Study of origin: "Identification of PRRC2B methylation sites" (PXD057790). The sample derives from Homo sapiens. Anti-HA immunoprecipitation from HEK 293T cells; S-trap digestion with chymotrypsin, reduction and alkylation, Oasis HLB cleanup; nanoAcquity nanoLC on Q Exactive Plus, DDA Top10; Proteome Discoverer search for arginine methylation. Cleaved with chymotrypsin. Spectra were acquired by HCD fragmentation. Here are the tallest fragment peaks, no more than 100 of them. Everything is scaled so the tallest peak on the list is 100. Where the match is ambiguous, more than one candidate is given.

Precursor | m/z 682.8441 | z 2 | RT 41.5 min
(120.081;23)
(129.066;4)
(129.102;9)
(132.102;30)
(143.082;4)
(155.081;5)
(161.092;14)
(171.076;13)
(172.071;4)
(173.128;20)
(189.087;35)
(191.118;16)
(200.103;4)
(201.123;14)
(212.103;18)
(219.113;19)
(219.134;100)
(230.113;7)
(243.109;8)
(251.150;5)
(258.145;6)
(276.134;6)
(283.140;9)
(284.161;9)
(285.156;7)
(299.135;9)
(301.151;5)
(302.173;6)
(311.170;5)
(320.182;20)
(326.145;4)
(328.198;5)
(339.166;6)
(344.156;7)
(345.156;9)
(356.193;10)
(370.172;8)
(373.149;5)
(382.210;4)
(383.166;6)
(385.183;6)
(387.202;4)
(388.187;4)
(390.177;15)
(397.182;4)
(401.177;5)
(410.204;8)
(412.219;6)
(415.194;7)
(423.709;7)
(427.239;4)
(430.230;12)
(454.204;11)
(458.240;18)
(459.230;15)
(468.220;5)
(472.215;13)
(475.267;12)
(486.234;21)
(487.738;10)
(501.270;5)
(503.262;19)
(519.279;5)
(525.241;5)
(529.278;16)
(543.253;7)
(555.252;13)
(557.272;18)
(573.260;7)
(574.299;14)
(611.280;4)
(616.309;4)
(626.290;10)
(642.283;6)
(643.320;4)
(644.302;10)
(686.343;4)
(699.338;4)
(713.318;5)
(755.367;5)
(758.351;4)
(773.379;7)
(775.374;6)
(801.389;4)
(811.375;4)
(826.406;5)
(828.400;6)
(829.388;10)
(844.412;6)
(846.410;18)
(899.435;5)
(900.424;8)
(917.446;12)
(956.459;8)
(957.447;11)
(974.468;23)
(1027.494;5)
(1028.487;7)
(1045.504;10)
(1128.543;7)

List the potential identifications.
#1 FAGNLASGGAAGATSL (0.99)

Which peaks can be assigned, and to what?
132.102 = y1 +L, 219.134 = y2 +S, 320.182 = y3 +T, 519.279 = y6 +AGA, 219.113 = b2 +FA, 276.134 = b3 +G, 390.177 = b4 +N, 503.262 = b5 +L, 574.299 = b6 +A, 775.374 = b9 +SGG, 846.410 = b10 +A, 917.446 = b11 +A, 974.468 = b12 +G, 1045.504 = b13 +A, 201.123 = y2-H2O, 302.173 = y3-H2O, 430.230 = y5-H2O, 501.270 = y6-H2O, 686.343 = y9-H2O, 773.379 = y10-H2O, 844.412 = y11-H2O, 373.149 = b4-NH3, 486.234 = b5-NH3, 557.272 = b6-NH3, 643.320 = b7-H2O, 644.302 = b7-NH3, 758.351 = b9-NH3, 828.400 = b10-H2O, 829.388 = b10-NH3, 899.435 = b11-H2O, 900.424 = b11-NH3, 956.459 = b12-H2O, 957.447 = b12-NH3, 1027.494 = b13-H2O, 1028.487 = b13-NH3, 1128.543 = b14-H2O, 191.118 = a2, 475.267 = a5, 129.066 = AG internal, 143.082 = AA internal, 161.092 = TS-CO internal, 171.076 = TS-H2O internal, 172.071 = GN internal, 189.087 = TS internal, 200.103 = GAA internal, 212.103 = GAT-H2O internal, 230.113 = GAT internal, 243.109 = AGN internal, 285.156 = GNL internal, 301.151 = AGAT internal, 356.193 = AGNL internal, 120.081 = imm F

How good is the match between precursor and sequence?
m/z calculated: 682.8439. Resulting error: +0.3 ppm.

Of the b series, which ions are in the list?
b2, b3, b4, b5, b6, b9, b10, b11, b12 and b13.